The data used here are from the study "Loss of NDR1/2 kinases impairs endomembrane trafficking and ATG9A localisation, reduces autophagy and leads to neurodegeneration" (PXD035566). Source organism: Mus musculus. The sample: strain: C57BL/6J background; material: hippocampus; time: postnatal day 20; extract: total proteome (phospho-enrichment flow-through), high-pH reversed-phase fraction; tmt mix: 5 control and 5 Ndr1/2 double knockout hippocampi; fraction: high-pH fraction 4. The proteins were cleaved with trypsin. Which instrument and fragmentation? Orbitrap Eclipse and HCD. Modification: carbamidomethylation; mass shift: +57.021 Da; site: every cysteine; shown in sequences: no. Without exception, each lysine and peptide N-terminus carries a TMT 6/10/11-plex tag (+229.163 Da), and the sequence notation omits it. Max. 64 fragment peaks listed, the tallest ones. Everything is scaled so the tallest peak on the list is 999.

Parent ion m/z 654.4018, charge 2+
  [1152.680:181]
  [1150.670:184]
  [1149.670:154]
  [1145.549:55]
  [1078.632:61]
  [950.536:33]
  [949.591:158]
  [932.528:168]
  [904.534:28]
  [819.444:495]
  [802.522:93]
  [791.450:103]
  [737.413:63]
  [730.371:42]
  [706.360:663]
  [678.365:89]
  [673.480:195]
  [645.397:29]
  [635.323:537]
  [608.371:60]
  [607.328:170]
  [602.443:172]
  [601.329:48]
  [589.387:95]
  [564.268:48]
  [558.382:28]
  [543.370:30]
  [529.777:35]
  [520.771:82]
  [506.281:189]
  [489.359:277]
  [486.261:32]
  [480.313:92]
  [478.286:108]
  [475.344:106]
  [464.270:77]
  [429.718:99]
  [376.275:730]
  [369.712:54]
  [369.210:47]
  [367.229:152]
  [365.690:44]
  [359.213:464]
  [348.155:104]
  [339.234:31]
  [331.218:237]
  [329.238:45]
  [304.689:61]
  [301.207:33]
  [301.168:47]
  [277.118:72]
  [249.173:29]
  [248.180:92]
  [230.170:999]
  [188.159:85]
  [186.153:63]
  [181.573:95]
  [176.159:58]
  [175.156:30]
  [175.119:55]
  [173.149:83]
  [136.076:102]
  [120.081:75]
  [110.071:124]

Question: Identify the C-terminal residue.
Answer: The residue is lysine (K).

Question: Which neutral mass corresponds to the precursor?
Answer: The calculation (m/z − 1.00728) × 2 returns 1306.789 Da.

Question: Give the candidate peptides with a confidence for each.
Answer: EFEALIK
Estimated probability: 99%

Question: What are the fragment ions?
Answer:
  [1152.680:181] unknown
  [1150.670:184] unknown
  [1149.670:154] unknown
  [1145.549:55] unknown
  [1078.632:61] unknown
  [950.536:33] unknown
  [949.591:158] y6
  [932.528:168] b6
  [904.534:28] a6
  [819.444:495] b5
  [802.522:93] y5
  [791.450:103] a5
  [737.413:63] unknown
  [730.371:42] unknown
  [706.360:663] b4
  [678.365:89] a4
  [673.480:195] y4
  [645.397:29] precursor-H2O 2+
  [635.323:537] b3
  [608.371:60] unknown
  [607.328:170] a3
  [602.443:172] y3
  [601.329:48] unknown
  [589.387:95] unknown
  [564.268:48] unknown
  [558.382:28] unknown
  [543.370:30] unknown
  [529.777:35] unknown
  [520.771:82] unknown
  [506.281:189] b2
  [489.359:277] y2
  [486.261:32] unknown
  [480.313:92] unknown
  [478.286:108] a2
  [475.344:106] unknown
  [464.270:77] unknown
  [429.718:99] unknown
  [376.275:730] y1
  [369.712:54] unknown
  [369.210:47] unknown
  [367.229:152] unknown
  [365.690:44] unknown
  [359.213:464] b1
  [348.155:104] internal FEA
  [339.234:31] unknown
  [331.218:237] a1
  [329.238:45] unknown
  [304.689:61] unknown
  [301.207:33] unknown
  [301.168:47] unknown
  [277.118:72] internal FE
  [249.173:29] unknown
  [248.180:92] unknown
  [230.170:999] intact tag
  [188.159:85] unknown
  [186.153:63] unknown
  [181.573:95] unknown
  [176.159:58] unknown
  [175.156:30] unknown
  [175.119:55] unknown
  [173.149:83] unknown
  [136.076:102] unknown
  [120.081:75] immonium F
  [110.071:124] unknown

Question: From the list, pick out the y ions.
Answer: y1, y2, y3, y4, y5 and y6.